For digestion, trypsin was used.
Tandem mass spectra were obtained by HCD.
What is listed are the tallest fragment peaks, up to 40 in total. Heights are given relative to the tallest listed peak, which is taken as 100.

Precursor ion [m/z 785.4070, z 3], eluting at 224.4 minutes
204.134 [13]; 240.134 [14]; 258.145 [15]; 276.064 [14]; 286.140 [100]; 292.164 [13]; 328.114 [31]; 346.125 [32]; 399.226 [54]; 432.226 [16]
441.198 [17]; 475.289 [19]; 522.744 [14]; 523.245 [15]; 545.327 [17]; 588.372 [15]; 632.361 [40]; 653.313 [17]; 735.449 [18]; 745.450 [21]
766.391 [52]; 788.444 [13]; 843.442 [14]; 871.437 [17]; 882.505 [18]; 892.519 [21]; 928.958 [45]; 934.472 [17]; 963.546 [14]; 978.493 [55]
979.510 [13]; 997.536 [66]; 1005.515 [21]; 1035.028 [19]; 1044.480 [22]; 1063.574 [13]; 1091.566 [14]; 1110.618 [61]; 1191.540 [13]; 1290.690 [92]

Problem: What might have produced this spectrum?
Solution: {"(+43.01)-ELLVDC(+57.02)YKPTEAFISGLLDK": "very high, 99%"}

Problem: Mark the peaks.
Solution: 545.33 y5, 632.36 y6, 745.45 y7, 892.52 y8, 963.55 y9, 1290.69 y12, 871.44 y15(2+), 928.96 y16(2+), 978.49 y17(2+), 1035.03 y18(2+), 1091.57 y19(2+), 286.14 b2, 399.23 b3, 258.15 a2, 276.06 DC(+57.02) internal, 292.16 YK internal